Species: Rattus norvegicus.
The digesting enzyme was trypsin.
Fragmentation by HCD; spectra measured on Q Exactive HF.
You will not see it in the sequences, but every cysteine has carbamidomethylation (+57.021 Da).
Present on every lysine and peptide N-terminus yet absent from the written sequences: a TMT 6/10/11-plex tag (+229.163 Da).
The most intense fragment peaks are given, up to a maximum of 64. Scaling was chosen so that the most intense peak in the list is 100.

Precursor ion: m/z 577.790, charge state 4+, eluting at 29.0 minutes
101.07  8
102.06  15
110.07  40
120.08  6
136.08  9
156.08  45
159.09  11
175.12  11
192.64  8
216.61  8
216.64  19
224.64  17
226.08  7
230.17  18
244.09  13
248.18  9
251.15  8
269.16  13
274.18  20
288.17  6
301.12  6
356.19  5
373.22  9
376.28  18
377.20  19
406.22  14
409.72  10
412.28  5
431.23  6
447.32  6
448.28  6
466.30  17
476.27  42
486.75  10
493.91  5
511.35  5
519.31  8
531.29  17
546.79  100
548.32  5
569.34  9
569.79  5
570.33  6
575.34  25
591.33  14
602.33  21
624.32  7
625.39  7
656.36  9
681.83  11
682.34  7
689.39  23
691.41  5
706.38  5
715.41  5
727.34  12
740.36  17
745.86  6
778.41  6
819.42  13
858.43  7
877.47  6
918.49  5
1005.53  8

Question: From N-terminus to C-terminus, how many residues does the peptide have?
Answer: Residue count: 19.

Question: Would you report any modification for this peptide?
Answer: Yes - oxidation on M1.

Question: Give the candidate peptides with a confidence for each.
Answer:
1) M[Oxidation]VVNEGADGGQSVYHIHLH (99%)

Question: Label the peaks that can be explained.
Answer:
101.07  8 [Q immonium]
102.06  15 [E immonium]
110.07  40 [H immonium]
120.08  6 [none]
136.08  9 [y3+++]
156.08  45 [y1]
159.09  11 [none]
175.12  11 [none]
192.64  8 [none]
216.61  8 [none]
216.64  19 [none]
224.64  17 [none]
226.08  7 [none]
230.17  18 [whole tag]
244.09  13 [internal GAD]
248.18  9 [none]
251.15  8 [y2-H2O]
269.16  13 [y2]
274.18  20 [none]
288.17  6 [none]
301.12  6 [internal NEG]
356.19  5 [none]
373.22  9 [none]
376.28  18 [none]
377.20  19 [b1]
406.22  14 [y3]
409.72  10 [none]
412.28  5 [b2-CH4SO]
431.23  6 [none]
447.32  6 [none]
448.28  6 [a2]
466.30  17 [none]
476.27  42 [b2]
486.75  10 [none]
493.91  5 [none]
511.35  5 [b3-CH4SO]
519.31  8 [y4]
531.29  17 [none]
546.79  100 [none]
548.32  5 [none]
569.34  9 [none]
569.79  5 [none]
570.33  6 [none]
575.34  25 [b3]
591.33  14 [none]
602.33  21 [none]
624.32  7 [y11++]
625.39  7 [b4-CH4SO]
656.36  9 [y5]
681.83  11 [y12++]
682.34  7 [none]
689.39  23 [b4]
691.41  5 [none]
706.38  5 [none]
715.41  5 [none]
727.34  12 [none]
740.36  17 [none]
745.86  6 [y14++]
778.41  6 [none]
819.42  13 [y6]
858.43  7 [b6-NH3]
877.47  6 [none]
918.49  5 [y7]
1005.53  8 [y8]

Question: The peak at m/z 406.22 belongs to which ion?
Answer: Assignment for m/z 406.22: y3, i.e. the last 3 residues (HLH), charge 1+.

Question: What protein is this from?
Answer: Adenosine 5'-monophosphoramidase HINT1 (Hint1, P62959), residues 96 to 114.